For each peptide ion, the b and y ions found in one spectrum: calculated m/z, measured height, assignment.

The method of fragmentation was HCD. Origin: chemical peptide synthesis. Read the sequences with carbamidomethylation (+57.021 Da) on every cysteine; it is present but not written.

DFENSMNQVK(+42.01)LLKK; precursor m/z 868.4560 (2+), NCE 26
productMz=147.113 | rel=43 | ann=y1
productMz=263.103 | rel=63 | ann=b2
productMz=275.208 | rel=70 | ann=y2
productMz=388.292 | rel=40 | ann=y3
productMz=392.145 | rel=36 | ann=b3
productMz=501.376 | rel=48 | ann=y4
productMz=506.188 | rel=10 | ann=b4
productMz=593.220 | rel=40 | ann=b5
productMz=615.866 | rel=23 | ann=y10^2
productMz=671.481 | rel=53 | ann=y5
productMz=672.887 | rel=100 | ann=y11^2
productMz=737.408 | rel=94 | ann=y12^2
productMz=770.550 | rel=31 | ann=y6
productMz=810.943 | rel=59 | ann=y13^2
productMz=898.608 | rel=19 | ann=y7
productMz=966.362 | rel=11 | ann=b8
productMz=1012.651 | rel=98 | ann=y8
productMz=1065.431 | rel=9 | ann=b9
productMz=1143.692 | rel=62 | ann=y9
productMz=1230.724 | rel=72 | ann=y10
productMz=1235.536 | rel=21 | ann=b10
productMz=1344.767 | rel=52 | ann=y11
productMz=1348.620 | rel=8 | ann=b11
productMz=1461.704 | rel=8 | ann=b12
productMz=1473.809 | rel=10 | ann=y12

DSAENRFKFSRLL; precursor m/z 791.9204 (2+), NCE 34
productMz=132.102 | rel=2 | ann=y1
productMz=203.066 | rel=8 | ann=b2
productMz=245.186 | rel=5 | ann=y2
productMz=274.103 | rel=3 | ann=b3
productMz=401.287 | rel=2 | ann=y3
productMz=403.146 | rel=3 | ann=b4
productMz=455.779 | rel=1 | ann=y7^2
productMz=488.319 | rel=8 | ann=y4
productMz=517.189 | rel=1 | ann=b5
productMz=533.830 | rel=4 | ann=y8^2
productMz=548.265 | rel=2 | ann=b9^2
productMz=590.851 | rel=32 | ann=y9^2
productMz=591.781 | rel=2 | ann=b10^2
productMz=635.388 | rel=14 | ann=y5
productMz=655.372 | rel=3 | ann=y10^2
productMz=669.831 | rel=26 | ann=b11^2
productMz=673.290 | rel=9 | ann=b6
productMz=690.891 | rel=2 | ann=y11^2
productMz=726.373 | rel=16 | ann=b12^2
productMz=734.407 | rel=100 | ann=y12^2
productMz=763.482 | rel=10 | ann=y6
productMz=820.358 | rel=3 | ann=b7
productMz=910.551 | rel=15 | ann=y7
productMz=948.453 | rel=5 | ann=b8
productMz=1095.522 | rel=3 | ann=b9
productMz=1182.554 | rel=2 | ann=b10

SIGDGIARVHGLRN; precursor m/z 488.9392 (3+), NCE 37
productMz=133.061 | rel=2 | ann=y1
productMz=201.123 | rel=11 | ann=b2
productMz=258.145 | rel=2 | ann=b3
productMz=426.252 | rel=1 | ann=y7^2
productMz=459.267 | rel=6 | ann=y4
productMz=461.770 | rel=6 | ann=y8^2
productMz=518.312 | rel=2 | ann=y9^2
productMz=546.823 | rel=58 | ann=y10^2
productMz=596.326 | rel=8 | ann=y5
productMz=604.336 | rel=7 | ann=y11^2
productMz=632.847 | rel=100 | ann=y12^2
productMz=689.389 | rel=2 | ann=y13^2
productMz=695.395 | rel=5 | ann=y6

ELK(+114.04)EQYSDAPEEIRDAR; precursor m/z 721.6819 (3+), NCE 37
productMz=175.119 | rel=12 | ann=y1
productMz=243.140 | rel=2 | ann=b3^2
productMz=246.156 | rel=100 | ann=y2
productMz=315.688 | rel=7 | ann=y5^2
productMz=361.183 | rel=5 | ann=y3
productMz=380.209 | rel=4 | ann=y6^2
productMz=485.272 | rel=15 | ann=b3
productMz=493.257 | rel=14 | ann=y8^2
productMz=528.775 | rel=71 | ann=y9^2
productMz=586.289 | rel=7 | ann=y10^2
productMz=629.805 | rel=18 | ann=y11^2
productMz=702.818 | rel=2 | ann=b11^2
productMz=711.336 | rel=27 | ann=y12^2
productMz=742.373 | rel=5 | ann=b5
productMz=759.411 | rel=2 | ann=y6
productMz=775.366 | rel=24 | ann=y13^2
productMz=839.887 | rel=28 | ann=y14^2
productMz=888.453 | rel=1 | ann=y7
productMz=960.956 | rel=7 | ann=y15^2
productMz=985.506 | rel=5 | ann=y8
productMz=1056.543 | rel=5 | ann=y9
productMz=1171.570 | rel=1 | ann=y10
productMz=1258.602 | rel=2 | ann=y11
productMz=1404.628 | rel=2 | ann=b11
productMz=1421.666 | rel=1 | ann=y12

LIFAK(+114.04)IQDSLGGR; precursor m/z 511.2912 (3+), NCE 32
productMz=175.119 | rel=14 | ann=y1
productMz=227.175 | rel=45 | ann=b2
productMz=232.140 | rel=6 | ann=y2
productMz=289.162 | rel=36 | ann=y3
productMz=374.244 | rel=5 | ann=b3
productMz=402.246 | rel=16 | ann=y4
productMz=489.278 | rel=39 | ann=y5
productMz=544.296 | rel=41 | ann=y9^2
productMz=579.815 | rel=20 | ann=y10^2
productMz=604.305 | rel=57 | ann=y6
productMz=653.349 | rel=33 | ann=y11^2
productMz=687.419 | rel=5 | ann=b5
productMz=709.891 | rel=3 | ann=y12^2
productMz=732.363 | rel=100 | ann=y7
productMz=845.448 | rel=91 | ann=y8
productMz=1087.585 | rel=15 | ann=y9
productMz=1158.623 | rel=5 | ann=y10

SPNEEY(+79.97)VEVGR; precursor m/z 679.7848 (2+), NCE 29
productMz=175.119 | rel=13 | ann=y1
productMz=185.092 | rel=26 | ann=b2
productMz=232.140 | rel=30 | ann=y2
productMz=299.135 | rel=9 | ann=b3
productMz=331.209 | rel=24 | ann=y3
productMz=428.178 | rel=19 | ann=b4
productMz=460.251 | rel=19 | ann=y4
productMz=557.220 | rel=10 | ann=b5
productMz=559.320 | rel=24 | ann=y5
productMz=587.742 | rel=11 | ann=y9^2
productMz=636.269 | rel=100 | ann=y10^2
productMz=800.250 | rel=6 | ann=b6
productMz=802.349 | rel=54 | ann=y6
productMz=899.318 | rel=10 | ann=b7
productMz=931.392 | rel=55 | ann=y7
productMz=1060.435 | rel=26 | ann=y8
productMz=1174.478 | rel=58 | ann=y9

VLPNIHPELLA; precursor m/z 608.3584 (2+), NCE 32
productMz=203.139 | rel=24 | ann=y2
productMz=213.160 | rel=36 | ann=b2
productMz=316.223 | rel=4 | ann=y3
productMz=340.192 | rel=18 | ann=y6^2
productMz=502.282 | rel=16 | ann=y9^2
productMz=542.318 | rel=23 | ann=y5
productMz=674.398 | rel=4 | ann=b6
productMz=679.377 | rel=8 | ann=y6
productMz=792.461 | rel=3 | ann=y7
productMz=906.504 | rel=8 | ann=y8
productMz=1003.557 | rel=100 | ann=y9
productMz=1013.578 | rel=6 | ann=b9

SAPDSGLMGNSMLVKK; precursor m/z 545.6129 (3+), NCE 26
productMz=147.113 | rel=6 | ann=y1
productMz=159.076 | rel=23 | ann=b2
productMz=275.208 | rel=6 | ann=y2
productMz=353.220 | rel=2 | ann=y6^2
productMz=374.276 | rel=2 | ann=y3
productMz=438.752 | rel=4 | ann=y8^2
productMz=487.360 | rel=6 | ann=y4
productMz=504.272 | rel=6 | ann=y9^2
productMz=589.325 | rel=4 | ann=y11^2
productMz=618.401 | rel=4 | ann=y5
productMz=632.841 | rel=23 | ann=y12^2
productMz=690.355 | rel=25 | ann=y13^2
productMz=705.433 | rel=6 | ann=y6
productMz=738.881 | rel=100 | ann=y14^2
productMz=819.476 | rel=4 | ann=y7
productMz=876.497 | rel=11 | ann=y8
productMz=1007.538 | rel=8 | ann=y9

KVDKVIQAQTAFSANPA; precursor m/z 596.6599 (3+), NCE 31
productMz=187.108 | rel=2 | ann=y2
productMz=228.171 | rel=1 | ann=b2
productMz=236.150 | rel=4 | ann=b4^2
productMz=301.151 | rel=100 | ann=y3
productMz=343.198 | rel=3 | ann=b3
productMz=372.188 | rel=7 | ann=y4
productMz=471.293 | rel=2 | ann=b4
productMz=505.803 | rel=2 | ann=b9^2
productMz=556.327 | rel=6 | ann=b10^2
productMz=570.361 | rel=4 | ann=b5
productMz=591.846 | rel=15 | ann=b11^2
productMz=665.380 | rel=8 | ann=b12^2
productMz=708.896 | rel=9 | ann=b13^2
productMz=744.414 | rel=10 | ann=b14^2
productMz=811.504 | rel=4 | ann=b7
productMz=882.541 | rel=3 | ann=b8
productMz=1010.599 | rel=3 | ann=b9
productMz=1111.647 | rel=1 | ann=b10
productMz=1182.684 | rel=3 | ann=b11
productMz=1329.753 | rel=1 | ann=b12

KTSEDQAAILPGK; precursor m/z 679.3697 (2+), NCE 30
productMz=147.113 | rel=7 | ann=y1
productMz=204.134 | rel=9 | ann=y2
productMz=230.150 | rel=3 | ann=b2
productMz=301.187 | rel=100 | ann=y3
productMz=414.271 | rel=17 | ann=y4
productMz=416.196 | rel=2 | ann=b8^2
productMz=446.225 | rel=1 | ann=b4
productMz=472.738 | rel=1 | ann=b9^2
productMz=527.355 | rel=2 | ann=y5
productMz=561.251 | rel=4 | ann=b5
productMz=598.392 | rel=3 | ann=y6
productMz=669.429 | rel=2 | ann=y7
productMz=689.310 | rel=2 | ann=b6
productMz=760.347 | rel=4 | ann=b7
productMz=797.488 | rel=3 | ann=y8
productMz=831.384 | rel=12 | ann=b8
productMz=912.515 | rel=3 | ann=y9
productMz=944.468 | rel=24 | ann=b9
productMz=1041.557 | rel=2 | ann=y10
productMz=1057.552 | rel=39 | ann=b10
productMz=1128.589 | rel=7 | ann=y11
productMz=1211.627 | rel=1 | ann=b12
productMz=1229.637 | rel=7 | ann=y12

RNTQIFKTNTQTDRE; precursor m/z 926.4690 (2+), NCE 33
productMz=271.151 | rel=5 | ann=b2
productMz=304.162 | rel=100 | ann=y2
productMz=372.199 | rel=5 | ann=b3
productMz=419.188 | rel=5 | ann=y3
productMz=500.258 | rel=6 | ann=b4
productMz=520.236 | rel=4 | ann=y4
productMz=613.342 | rel=11 | ann=b5
productMz=648.295 | rel=3 | ann=y5
productMz=749.342 | rel=7 | ann=y6
productMz=760.410 | rel=15 | ann=b6
productMz=774.892 | rel=6 | ann=b13^2
productMz=848.418 | rel=8 | ann=y14^2
productMz=852.942 | rel=35 | ann=b14^2
productMz=863.385 | rel=7 | ann=y7
productMz=888.505 | rel=15 | ann=b7
productMz=964.433 | rel=12 | ann=y8
productMz=989.553 | rel=5 | ann=b8
productMz=1092.528 | rel=11 | ann=y9
productMz=1103.596 | rel=6 | ann=b9
productMz=1239.596 | rel=14 | ann=y10
productMz=1352.680 | rel=6 | ann=y11
productMz=1480.739 | rel=4 | ann=y12
productMz=1548.776 | rel=35 | ann=b13
productMz=1581.787 | rel=4 | ann=y13
productMz=1695.830 | rel=3 | ann=y14

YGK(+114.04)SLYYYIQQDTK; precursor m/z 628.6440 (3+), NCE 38
productMz=147.113 | rel=29 | ann=y1
productMz=221.092 | rel=10 | ann=b2
productMz=248.160 | rel=90 | ann=y2
productMz=363.187 | rel=47 | ann=y3
productMz=366.698 | rel=2 | ann=y6^2
productMz=448.230 | rel=4 | ann=y7^2
productMz=463.230 | rel=37 | ann=b3
productMz=491.246 | rel=55 | ann=y4
productMz=550.262 | rel=14 | ann=b4
productMz=619.305 | rel=87 | ann=y5
productMz=663.346 | rel=42 | ann=b5
productMz=697.343 | rel=7 | ann=b10^2
productMz=732.389 | rel=100 | ann=y6
productMz=826.409 | rel=52 | ann=b6
productMz=895.452 | rel=57 | ann=y7
productMz=989.473 | rel=26 | ann=b7
productMz=1058.515 | rel=16 | ann=y8
productMz=1152.536 | rel=6 | ann=b8
productMz=1221.579 | rel=2 | ann=y9
productMz=1334.663 | rel=1 | ann=y10

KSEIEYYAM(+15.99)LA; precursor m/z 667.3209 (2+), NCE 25
productMz=203.139 | rel=58 | ann=y2
productMz=216.134 | rel=1 | ann=b2
productMz=345.177 | rel=2 | ann=b3
productMz=350.174 | rel=19 | ann=y3
productMz=421.212 | rel=12 | ann=y4
productMz=457.219 | rel=10 | ann=b7^2
productMz=458.261 | rel=11 | ann=b4
productMz=492.737 | rel=36 | ann=b8^2
productMz=566.255 | rel=74 | ann=b9^2
productMz=584.275 | rel=7 | ann=y5
productMz=587.304 | rel=14 | ann=b5
productMz=622.797 | rel=11 | ann=b10^2
productMz=747.338 | rel=5 | ann=y6
productMz=750.367 | rel=22 | ann=b6
productMz=876.381 | rel=2 | ann=y7
productMz=913.430 | rel=31 | ann=b7
productMz=984.467 | rel=66 | ann=b8
productMz=1131.503 | rel=100 | ann=b9
productMz=1244.587 | rel=1 | ann=b10